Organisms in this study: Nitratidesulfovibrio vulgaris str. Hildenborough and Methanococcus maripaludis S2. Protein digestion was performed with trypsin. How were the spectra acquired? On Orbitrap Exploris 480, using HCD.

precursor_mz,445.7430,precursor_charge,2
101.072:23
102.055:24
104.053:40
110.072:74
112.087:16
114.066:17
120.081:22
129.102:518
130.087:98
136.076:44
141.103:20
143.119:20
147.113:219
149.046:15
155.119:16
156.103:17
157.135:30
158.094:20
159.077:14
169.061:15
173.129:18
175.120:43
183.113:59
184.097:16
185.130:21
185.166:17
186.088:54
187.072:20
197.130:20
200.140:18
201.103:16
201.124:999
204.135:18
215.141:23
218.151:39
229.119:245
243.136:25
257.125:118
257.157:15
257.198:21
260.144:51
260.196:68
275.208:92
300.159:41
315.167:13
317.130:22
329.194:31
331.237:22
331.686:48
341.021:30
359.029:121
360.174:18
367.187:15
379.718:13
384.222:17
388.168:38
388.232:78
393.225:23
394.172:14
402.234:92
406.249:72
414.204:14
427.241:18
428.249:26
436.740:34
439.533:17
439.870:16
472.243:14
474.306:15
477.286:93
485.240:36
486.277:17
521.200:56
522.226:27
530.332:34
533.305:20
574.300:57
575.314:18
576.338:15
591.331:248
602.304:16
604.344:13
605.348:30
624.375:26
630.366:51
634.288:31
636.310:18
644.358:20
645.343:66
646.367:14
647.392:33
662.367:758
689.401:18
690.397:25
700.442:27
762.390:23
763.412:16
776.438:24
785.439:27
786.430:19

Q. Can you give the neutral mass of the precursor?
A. Subtract 1.00728 from the m/z and multiply the result by 2: 889.471 Da.

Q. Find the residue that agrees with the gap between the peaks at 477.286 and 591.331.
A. A difference of 114.045 is observed; it matches asparagine (N), residue mass 114.043.

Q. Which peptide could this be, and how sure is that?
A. DLANAMKK
Confidence in the match: confident

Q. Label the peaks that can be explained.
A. 147.113 = y1 | 275.208 = y2 | 406.249 = y3 | 477.286 = y4 | 591.331 = y5 | 662.367 = y6 | 331.686 = y6++ | 388.232 = y7++ | 229.119 = b2 | 300.159 = b3 | 414.204 = b4 | 485.240 = b5 | 129.102 = y1-H2O | 130.087 = y1-NH3 | 257.198 = y2-H2O | 574.300 = y5-NH3 | 645.343 = y6-NH3 | 379.718 = y7-NH3++ | 201.124 = a2 | 436.740 = prec-H2O++ | 157.135 = int(LA-CO) | 158.094 = int(AN-CO) | 185.130 = int(LA) | 186.088 = int(AN) | 257.125 = int(ANA) | 260.144 = int(MK) | 317.130 = int(NAM) | 388.168 = int(ANAM) | 104.053 = imm M

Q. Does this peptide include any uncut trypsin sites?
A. 1: after K7.

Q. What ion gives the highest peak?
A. That peak, m/z 201.124, is a2: the first 2 residues (DL), charge 1+, minus CO.